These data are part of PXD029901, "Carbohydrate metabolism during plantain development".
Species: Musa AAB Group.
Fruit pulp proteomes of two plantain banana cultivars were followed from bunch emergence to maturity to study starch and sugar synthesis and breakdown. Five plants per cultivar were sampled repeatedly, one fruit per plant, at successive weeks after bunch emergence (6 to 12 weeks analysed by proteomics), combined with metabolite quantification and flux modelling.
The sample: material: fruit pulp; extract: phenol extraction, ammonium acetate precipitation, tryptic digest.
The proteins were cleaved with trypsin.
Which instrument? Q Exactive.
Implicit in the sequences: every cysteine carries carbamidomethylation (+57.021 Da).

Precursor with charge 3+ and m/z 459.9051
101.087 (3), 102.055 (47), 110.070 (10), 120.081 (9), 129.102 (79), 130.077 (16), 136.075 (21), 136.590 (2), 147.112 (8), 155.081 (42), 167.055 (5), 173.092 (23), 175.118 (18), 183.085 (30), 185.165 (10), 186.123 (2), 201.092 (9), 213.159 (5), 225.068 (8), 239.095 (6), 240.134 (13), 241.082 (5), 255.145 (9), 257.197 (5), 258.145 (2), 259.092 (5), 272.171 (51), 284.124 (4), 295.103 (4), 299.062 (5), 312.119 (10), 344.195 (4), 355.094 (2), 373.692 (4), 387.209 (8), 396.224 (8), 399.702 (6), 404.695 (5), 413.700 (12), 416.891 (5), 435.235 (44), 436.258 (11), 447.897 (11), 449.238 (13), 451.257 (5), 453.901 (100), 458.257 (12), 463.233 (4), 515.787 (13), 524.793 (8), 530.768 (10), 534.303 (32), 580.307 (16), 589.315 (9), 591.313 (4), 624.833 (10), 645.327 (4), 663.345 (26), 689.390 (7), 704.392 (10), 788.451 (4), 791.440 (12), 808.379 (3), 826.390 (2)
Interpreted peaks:
mz,ion
102.055,a1
136.075,imm. Y
136.590,y2^2
173.092,a2
175.118,y1
240.134,internal EK-H2O
241.082,internal EE-H2O
255.145,y2-NH3
257.197,internal KK
258.145,internal EK
259.092,internal EE
272.171,y2
312.119,b3-H2O
396.224,y6^2
413.700,b7-H2O^2
416.891,y10^3
435.235,y3
453.901,p-H2O^3
463.233,b8-H2O^2
515.787,y8-H2O^2
524.793,y8^2
534.303,y4
580.307,y9-H2O^2
589.315,y9^2
624.833,y10^2
663.345,y5
791.440,y6
826.390,b7-H2O
What it could be:
1. EAEEKKEVYPR: very high
Modifications: none; Formula: C60H96N16O21; Explained intensity: 58%; Protein: aminocyclopropanecarboxylate oxidase (A0A1L2FNE0); Location: 269-279; Precursor neutral mass: 1376.693 Da; Stretches of unproven order: E4-K5